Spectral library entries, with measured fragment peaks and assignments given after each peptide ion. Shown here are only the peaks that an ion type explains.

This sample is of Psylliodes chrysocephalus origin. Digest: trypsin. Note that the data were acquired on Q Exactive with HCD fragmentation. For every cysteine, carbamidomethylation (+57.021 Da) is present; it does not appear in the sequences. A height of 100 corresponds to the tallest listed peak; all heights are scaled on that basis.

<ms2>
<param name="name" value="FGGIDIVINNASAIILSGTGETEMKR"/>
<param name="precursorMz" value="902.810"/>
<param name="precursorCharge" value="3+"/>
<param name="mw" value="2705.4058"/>
<peak_mz>205.097 229.119 262.118 286.140 328.187 343.161 347.207 375.202 462.234 472.219 490.229 575.321 603.315 664.345 684.369 702.382 850.409 889.458 946.480 951.457 1003.024 1008.479 1052.556 1095.509 1109.099 1166.620 1208.593 1321.678 1434.765 1505.801 1592.829</peak_mz>
<h>16 14 65 16 17 28 67 17 14 23 58 24 24 13 18 20 22 14 47 18 74 61 72 100 22 44 80 70 26 18 24</h>
<annotation>"b2" "internal ID" "b3" "internal GID" "internal DIV" "internal GGID" "a4" "b4" "a5" "b5-H2O" "b5" "a6" "b6" "y5" "b7-H2O" "b7" "y7" "y17^2" "y18^2" "y8" "y19^2" "y9" "y20^2" "y10" "y21^2" "y22^2" "y11" "y12" "y13" "y14" "y15"</annotation>
</ms2>
Est. probability: 0.99

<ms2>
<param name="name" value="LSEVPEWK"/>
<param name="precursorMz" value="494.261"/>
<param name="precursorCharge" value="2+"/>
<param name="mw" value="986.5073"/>
<peak_mz>70.066 72.081 84.081 86.097 102.055 129.102 147.113 159.092 169.134 173.128 183.113 197.128 201.123 217.081 227.102 280.144 312.155 330.166 333.192 413.181 559.287 658.354 787.397 874.431</peak_mz>
<h>10 14 4 100 7 10 7 4 4 28 12 3 26 8 10 5 20 8 22 6 49 11 10 18</h>
<annotation>"immonium P" "immonium V" "immonium K-NH3" "immonium L/I" "immonium E" "y1-H2O" "y1" "immonium W" "internal VP-CO" "a2" "b2-H2O" "internal VP" "b2" "internal SE" "internal PE" "y4^2" "b3-H2O" "b3" "y2" "internal PEW" "y4" "y5" "y6" "y7"</annotation>
</ms2>
Est. probability: 0.99